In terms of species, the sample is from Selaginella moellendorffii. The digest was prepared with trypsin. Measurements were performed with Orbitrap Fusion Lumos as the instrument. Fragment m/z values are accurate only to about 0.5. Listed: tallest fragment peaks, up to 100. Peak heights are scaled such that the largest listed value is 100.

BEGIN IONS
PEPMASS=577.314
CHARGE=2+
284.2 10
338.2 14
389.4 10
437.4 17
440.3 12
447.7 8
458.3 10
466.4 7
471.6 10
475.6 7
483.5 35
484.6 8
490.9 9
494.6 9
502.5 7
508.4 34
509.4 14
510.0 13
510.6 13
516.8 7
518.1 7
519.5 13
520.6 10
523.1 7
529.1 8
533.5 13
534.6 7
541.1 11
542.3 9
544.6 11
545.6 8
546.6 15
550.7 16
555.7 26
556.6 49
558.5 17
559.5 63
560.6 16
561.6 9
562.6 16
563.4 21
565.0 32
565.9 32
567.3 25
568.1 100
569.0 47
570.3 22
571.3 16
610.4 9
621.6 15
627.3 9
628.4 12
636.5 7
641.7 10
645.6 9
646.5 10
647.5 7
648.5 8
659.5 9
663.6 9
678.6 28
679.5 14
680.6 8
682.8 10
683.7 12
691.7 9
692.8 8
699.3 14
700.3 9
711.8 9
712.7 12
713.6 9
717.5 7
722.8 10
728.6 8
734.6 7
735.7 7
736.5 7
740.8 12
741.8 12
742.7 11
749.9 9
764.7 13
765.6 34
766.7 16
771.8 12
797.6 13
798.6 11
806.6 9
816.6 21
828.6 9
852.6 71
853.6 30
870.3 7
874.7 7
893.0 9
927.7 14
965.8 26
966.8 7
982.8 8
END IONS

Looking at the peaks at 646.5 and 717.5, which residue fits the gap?
The interval measures 71.0 and matches alanine (A), residue mass 71.0.

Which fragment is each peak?
437.4 y3
508.4 y4
621.6 y5
678.6 y6
765.6 y7
852.6 y8
965.8 y9
483.5 y9(2+)
389.4 b4
646.5 b7
717.5 b8
816.6 b9
284.2 b3-18
568.1 parent-18(2+)
509.4 y4 iso1
679.5 y6 iso1
766.7 y7 iso1
853.6 y8 iso1
966.8 y9 iso1

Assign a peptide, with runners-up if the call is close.
TSISSGLAVYR, confident

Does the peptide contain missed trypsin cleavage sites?
No missed sites.